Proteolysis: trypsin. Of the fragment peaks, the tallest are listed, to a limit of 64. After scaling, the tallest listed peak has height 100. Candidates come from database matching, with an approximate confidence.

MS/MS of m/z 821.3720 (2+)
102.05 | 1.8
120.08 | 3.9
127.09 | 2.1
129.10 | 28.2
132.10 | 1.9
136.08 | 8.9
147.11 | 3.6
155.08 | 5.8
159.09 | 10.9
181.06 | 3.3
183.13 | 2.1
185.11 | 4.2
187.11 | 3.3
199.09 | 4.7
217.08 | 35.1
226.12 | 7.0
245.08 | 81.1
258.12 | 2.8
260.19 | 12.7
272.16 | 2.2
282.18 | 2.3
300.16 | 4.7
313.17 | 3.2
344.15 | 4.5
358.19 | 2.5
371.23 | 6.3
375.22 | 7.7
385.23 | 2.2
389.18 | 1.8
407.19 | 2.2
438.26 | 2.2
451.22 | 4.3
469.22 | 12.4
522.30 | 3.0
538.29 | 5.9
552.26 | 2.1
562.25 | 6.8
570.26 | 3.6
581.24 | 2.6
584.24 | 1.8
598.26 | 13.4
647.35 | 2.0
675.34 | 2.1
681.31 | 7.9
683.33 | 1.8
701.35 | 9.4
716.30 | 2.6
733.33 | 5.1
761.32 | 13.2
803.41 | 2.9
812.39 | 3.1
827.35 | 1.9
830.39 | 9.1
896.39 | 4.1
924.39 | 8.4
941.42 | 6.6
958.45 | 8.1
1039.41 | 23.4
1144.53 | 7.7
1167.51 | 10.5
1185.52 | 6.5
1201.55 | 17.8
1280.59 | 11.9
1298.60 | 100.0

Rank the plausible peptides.
DEVPGWQEYYDKL - confident

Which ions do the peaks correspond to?
imm(E) 102.05 | internal-PG-CO 127.09 | imm(Y) 136.08 | internal-PG 155.08 | imm(W) 159.09 | a2 217.08 | b2 245.08 | y2 260.19 | b3 344.15 | y3 375.22 | internal-YDK 407.19 | internal-PGWQ 469.22 | y4 538.29 | internal-QEYY 584.24 | internal-PGWQE 598.26 | y5 701.35 | internal-PGWQEY 761.32 | y6 830.39 | y7-NH3 941.42 | y7 958.45 | y8 1144.53 | y9 1201.55 | y10-H2O 1280.59 | y10 1298.60

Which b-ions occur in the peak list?
b2 and b3.